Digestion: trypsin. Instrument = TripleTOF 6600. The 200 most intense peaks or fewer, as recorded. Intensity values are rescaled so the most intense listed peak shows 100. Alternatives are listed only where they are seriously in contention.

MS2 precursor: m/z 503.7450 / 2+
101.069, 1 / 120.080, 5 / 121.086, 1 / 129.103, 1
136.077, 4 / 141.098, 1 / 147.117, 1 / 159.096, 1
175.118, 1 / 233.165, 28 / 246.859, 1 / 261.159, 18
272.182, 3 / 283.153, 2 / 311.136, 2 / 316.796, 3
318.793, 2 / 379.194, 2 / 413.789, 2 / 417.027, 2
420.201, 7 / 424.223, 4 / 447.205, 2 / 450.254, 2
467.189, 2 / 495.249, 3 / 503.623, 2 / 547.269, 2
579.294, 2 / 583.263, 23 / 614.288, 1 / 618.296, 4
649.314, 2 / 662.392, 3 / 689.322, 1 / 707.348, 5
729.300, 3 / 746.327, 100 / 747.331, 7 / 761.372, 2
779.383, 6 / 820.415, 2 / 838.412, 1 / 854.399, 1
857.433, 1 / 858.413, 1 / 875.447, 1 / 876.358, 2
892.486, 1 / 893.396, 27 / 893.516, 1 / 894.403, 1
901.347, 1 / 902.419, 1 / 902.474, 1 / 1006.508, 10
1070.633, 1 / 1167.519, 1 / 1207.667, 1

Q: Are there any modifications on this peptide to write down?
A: None.

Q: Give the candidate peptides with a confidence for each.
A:
* IFYYMNR, very strong

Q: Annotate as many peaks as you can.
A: 120.080 imm(F); 136.077 imm(Y); 175.118 y(1); 233.165 a(2); 261.159 b(2); 311.136 int. FY; 420.201 y(3); 424.223 b(3); 447.205 y(6) 2+; 583.263 y(4); 729.300 y(5)-NH3; 746.327 y(5); 747.331 y(5) M+1; 893.396 y(6); 894.403 y(6) M+1

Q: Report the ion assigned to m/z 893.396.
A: The ion at m/z 893.396 is y(6), corresponding to the last 6 residues (FYYMNR), charge 1+.

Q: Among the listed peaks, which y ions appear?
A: y1, y3, y4, y5 and y6.

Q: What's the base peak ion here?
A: For m/z 746.327, the assignment is y(5): the last 5 residues (YYMNR), charge 1+.